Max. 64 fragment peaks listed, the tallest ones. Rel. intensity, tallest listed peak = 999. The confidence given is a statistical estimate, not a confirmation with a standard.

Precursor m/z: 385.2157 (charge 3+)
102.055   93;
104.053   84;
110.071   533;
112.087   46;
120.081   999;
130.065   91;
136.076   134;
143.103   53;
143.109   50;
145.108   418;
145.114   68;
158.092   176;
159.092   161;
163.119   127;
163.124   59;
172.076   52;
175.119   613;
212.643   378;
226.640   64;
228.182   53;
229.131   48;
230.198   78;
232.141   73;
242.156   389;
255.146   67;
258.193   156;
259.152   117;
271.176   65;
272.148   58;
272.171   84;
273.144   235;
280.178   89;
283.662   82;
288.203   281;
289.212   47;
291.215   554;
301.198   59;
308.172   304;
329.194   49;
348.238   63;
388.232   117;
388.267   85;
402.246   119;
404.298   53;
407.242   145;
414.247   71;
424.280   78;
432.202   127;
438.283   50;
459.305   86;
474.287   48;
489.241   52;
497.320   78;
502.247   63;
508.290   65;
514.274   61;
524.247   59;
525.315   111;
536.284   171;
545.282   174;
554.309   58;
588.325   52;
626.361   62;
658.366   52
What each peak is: y1+ +R = 175.119; y2+ +L = 288.203; y3+ +W = 474.287; y4+ +N = 588.325; b1+ +(itraq4)-L = 258.193; b3++ +GH = 226.640; b4++ +N = 283.662; y1-NH3+ = 158.092; y2-NH3+ = 271.176; y3-NH3++ = 229.131; a1+ = 230.198; a3+ = 424.280; Imm-H = 110.071; Imm-R-NH3 = 112.087; Imm-W = 159.092; intact tag = 145.108
ID: (itraq4)-LGHNNWLR
Reliability: 99%
PTMs: an iTRAQ 4-plex tag on the N-terminus
Theoretical neutral mass: 1152.6274 Da
Precursor error: -1.9 ppm
Matched intensity: 32%
Cleavages seen: 6 of 7
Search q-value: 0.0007
Protein match: E3 ubiquitin-protein ligase UBR4 (Ubr4, A2AN08)
Residues: 4120-4127
Taxon: Mus musculus
Precursor neutral mass: 1152.625 Da

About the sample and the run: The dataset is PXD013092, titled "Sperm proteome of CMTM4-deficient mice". This one is from Mus musculus. Sample details: material: sperm; itraq mix: Cmtm4 knockout and wild type. Cleavage enzyme: trypsin. Note that the instrument was Q Exactive.